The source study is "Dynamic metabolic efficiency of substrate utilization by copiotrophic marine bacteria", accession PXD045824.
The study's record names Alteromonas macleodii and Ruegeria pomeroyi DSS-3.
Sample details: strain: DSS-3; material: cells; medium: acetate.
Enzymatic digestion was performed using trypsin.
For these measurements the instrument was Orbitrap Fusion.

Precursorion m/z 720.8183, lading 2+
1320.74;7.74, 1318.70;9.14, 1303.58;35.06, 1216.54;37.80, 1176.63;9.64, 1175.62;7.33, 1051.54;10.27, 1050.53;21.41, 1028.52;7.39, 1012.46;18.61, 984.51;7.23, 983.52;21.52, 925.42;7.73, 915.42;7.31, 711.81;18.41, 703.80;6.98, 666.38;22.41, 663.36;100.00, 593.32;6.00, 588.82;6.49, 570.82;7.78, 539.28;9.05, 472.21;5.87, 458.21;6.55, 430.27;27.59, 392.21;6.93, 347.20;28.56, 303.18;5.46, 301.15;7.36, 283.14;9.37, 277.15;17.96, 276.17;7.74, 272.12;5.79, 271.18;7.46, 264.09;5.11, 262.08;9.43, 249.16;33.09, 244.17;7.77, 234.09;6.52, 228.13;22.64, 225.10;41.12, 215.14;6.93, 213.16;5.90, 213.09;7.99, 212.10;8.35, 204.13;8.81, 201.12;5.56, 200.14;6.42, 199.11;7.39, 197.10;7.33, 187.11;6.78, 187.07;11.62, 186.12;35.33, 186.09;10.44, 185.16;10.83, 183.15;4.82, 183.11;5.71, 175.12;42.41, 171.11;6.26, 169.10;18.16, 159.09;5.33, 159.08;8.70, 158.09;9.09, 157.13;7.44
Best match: HSGFSMANFDTAR, probability 0.99
Mass error: -2.2 ppm | Backbone bonds with an ion: 6 of 12 | Taxon: Ruegeria pomeroyi | Residues the ladder does not order: G3-F4, M6-D10, T11-A12
Matched peaks:
y1	175.12
b2	225.10
y11	1216.54
y12	1303.58
y3	347.20
y9	1012.46
parent-H2O^2	711.81
y1-NH3	158.09
y8	925.42
a2	197.10